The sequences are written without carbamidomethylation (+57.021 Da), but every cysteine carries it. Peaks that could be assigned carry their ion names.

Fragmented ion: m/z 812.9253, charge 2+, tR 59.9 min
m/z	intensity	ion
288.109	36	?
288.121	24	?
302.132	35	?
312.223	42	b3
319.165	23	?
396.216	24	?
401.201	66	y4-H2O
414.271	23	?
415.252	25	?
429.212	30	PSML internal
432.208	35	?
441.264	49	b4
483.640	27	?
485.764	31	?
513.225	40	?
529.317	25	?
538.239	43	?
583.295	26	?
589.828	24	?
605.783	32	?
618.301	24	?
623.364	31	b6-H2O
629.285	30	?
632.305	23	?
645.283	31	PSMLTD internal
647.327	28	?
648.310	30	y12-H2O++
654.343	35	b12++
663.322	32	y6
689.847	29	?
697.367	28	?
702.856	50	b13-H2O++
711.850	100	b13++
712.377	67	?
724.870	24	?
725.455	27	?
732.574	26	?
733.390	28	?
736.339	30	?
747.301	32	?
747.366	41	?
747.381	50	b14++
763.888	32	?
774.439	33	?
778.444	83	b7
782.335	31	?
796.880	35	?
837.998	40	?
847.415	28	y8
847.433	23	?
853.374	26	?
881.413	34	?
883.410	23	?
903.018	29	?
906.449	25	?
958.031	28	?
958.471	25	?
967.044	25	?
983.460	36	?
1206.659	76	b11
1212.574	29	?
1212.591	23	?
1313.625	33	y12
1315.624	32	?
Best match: VLVETVHPSMLTDAL, probability 0.80

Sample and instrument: Sample conditions: organism: Macaca fascicularis; material: sperm. Digestion enzyme: trypsin. The spectra were recorded on timsTOF Pro.